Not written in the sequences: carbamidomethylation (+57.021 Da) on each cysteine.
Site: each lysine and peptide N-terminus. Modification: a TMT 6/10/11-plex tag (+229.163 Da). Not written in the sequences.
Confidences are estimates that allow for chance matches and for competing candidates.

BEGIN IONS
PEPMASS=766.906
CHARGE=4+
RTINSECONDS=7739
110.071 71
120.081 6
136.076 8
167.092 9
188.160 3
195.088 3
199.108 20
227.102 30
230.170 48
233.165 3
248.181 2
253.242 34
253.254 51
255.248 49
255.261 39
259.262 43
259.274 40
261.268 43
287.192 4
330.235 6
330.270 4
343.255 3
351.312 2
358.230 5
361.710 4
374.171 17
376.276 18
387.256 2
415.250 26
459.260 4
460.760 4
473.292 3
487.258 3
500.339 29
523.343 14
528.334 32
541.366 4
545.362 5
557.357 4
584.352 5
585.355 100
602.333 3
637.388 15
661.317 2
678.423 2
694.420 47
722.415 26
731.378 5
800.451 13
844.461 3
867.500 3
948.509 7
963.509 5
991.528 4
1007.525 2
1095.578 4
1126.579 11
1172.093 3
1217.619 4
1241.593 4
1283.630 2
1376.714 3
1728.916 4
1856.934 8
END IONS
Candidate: GAGIGHPEFIEEKDYYYNFK
Est. probability: 0.99
Calculated mass: 3063.5951 Da
Intensity explained: 62%
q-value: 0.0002
Stretches of unproven order: P7-E8, E11-K13
Fragment assignments: 110.071 (immonium H) | 120.081 (immonium F) | 136.076 (immonium Y) | 167.092 (GH-CO internal) | 195.088 (GH internal) | 199.108 (PE-CO internal) | 227.102 (PE internal) | 230.170 (tag ion) | 287.192 (b_1) | 330.235 (a_2) | 358.230 (b_2) | 361.710 (b_6^2) | 374.171 (PEF internal) | 376.276 (y_1) | 387.256 (a_3) | 415.250 (b_3) | 473.292 (KD internal) | 487.258 (PEFI internal) | 500.339 (a_4) | 523.343 (y_2) | 528.334 (b_4) | 557.357 (a_5) | 585.355 (b_5) | 602.333 (EKD internal) | 637.388 (y_3) | 694.420 (a_6) | 722.415 (b_6) | 731.378 (EEKD internal) | 800.451 (y_4) | 948.509 (b_8) | 963.509 (y_5) | 1095.578 (b_9) | 1126.579 (y_6) | 1172.093 (y_14^2) | 1241.593 (y_7) | 1856.934 (y_10)

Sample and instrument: Derived from Mytilus galloprovincialis. The sample: material: oocytes; multiplexed conditions: seawater control, DMSO 1.5 M, ethylene glycol 1.5 M, each cryoprotectant with flash freezing or monitored slow freezing; fraction: 5. Protein cleavage by trypsin. Mass spectrometer: LTQ Orbitrap Elite.